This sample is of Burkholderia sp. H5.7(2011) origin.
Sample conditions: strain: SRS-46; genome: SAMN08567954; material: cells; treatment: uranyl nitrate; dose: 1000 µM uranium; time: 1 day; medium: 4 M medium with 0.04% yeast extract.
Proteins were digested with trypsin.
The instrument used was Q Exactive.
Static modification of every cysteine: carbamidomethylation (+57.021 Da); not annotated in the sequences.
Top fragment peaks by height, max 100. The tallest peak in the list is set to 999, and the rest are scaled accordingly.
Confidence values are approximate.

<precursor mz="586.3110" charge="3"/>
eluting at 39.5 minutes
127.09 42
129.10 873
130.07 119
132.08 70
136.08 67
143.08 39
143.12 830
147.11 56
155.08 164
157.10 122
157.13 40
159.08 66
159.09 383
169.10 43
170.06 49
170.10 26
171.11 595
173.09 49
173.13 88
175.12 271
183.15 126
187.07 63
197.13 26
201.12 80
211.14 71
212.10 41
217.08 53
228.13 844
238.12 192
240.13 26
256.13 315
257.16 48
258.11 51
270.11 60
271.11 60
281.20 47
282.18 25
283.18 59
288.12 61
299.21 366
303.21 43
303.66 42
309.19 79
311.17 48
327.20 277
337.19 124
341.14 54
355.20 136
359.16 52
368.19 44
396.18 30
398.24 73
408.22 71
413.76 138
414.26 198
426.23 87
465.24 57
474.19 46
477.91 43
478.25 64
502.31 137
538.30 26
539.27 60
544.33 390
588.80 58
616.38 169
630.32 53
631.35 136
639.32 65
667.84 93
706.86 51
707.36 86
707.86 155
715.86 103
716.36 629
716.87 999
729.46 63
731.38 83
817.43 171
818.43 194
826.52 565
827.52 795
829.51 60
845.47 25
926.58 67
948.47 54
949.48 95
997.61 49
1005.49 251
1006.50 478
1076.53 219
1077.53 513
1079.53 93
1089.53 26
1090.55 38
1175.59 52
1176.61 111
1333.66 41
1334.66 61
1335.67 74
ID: AVGVPGTVAGMWEAQKR - almost certain, 99%
Mods: none
Calculated mass: 1755.9090 Da
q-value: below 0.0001
Neutral mass: 1755.911 Da
Stretches of unproven order: A1-V2, P5-T7, A14-Q15
Assignments: b3 = 228.13, a2 = 143.12, b2 = 171.11, imm. W = 159.09, a4 = 299.21, internal PGT = 256.13, b4 = 327.20, y1 = 175.12, y8 = 1005.49, y9 = 1076.53, internal PGT-H2O = 238.12, y6 = 817.43, y4 = 502.31, y5 = 631.35, internal VPGT = 355.20, y13 2+ = 715.86, internal PGTVA = 426.23, y13-H2O 2+ M+1 = 707.36, b4-H2O = 309.19, y7 = 948.47, y11-NH3 2+ = 630.32, y10 = 1175.59, y13-H2O 2+ = 706.86, internal GVPG = 311.17, y2 = 303.21